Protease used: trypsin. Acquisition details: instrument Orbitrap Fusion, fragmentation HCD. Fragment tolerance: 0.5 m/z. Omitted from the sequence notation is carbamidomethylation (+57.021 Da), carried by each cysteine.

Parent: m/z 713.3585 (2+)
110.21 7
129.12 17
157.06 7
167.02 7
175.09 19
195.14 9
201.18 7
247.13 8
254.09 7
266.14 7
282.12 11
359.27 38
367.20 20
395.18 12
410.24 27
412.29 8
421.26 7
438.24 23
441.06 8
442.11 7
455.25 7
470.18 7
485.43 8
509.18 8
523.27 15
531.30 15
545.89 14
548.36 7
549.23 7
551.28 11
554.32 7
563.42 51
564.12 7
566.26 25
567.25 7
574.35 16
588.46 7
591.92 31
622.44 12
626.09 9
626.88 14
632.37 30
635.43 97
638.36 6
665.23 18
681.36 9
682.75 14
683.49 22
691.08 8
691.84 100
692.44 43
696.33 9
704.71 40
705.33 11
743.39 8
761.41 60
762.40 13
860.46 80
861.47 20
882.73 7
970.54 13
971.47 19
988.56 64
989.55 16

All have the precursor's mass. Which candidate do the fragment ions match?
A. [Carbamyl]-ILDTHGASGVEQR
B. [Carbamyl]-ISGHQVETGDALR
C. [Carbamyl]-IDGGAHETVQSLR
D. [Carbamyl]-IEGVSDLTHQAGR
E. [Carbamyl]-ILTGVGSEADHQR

Best fit: B
Totals of matched b and y ions: 6 for A, 15 for B, 7 for C, 5 for D and 5 for E.

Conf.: 85%
Marked peaks: [(175.09, "y1"), (359.27, "y3"), (531.30, "y5"), (632.37, "y6"), (761.41, "y7"), (860.46, "y8"), (988.56, "y9"), (563.42, "y10^2+"), (591.92, "y11^2+"), (635.43, "y12^2+"), (438.24, "b4"), (566.26, "b5"), (665.23, "b6"), (743.39, "y7-18"), (970.54, "y9-18"), (971.47, "y9-17"), (554.32, "y10-18^2+"), (548.36, "b5-18"), (549.23, "b5-17"), (129.12, "a1"), (410.24, "a4"), (704.71, "p-18^2+"), (110.21, "Imm-H"), (567.25, "b5 13C"), (762.40, "y7 13C"), (861.47, "y8 13C"), (989.55, "y9 13C")]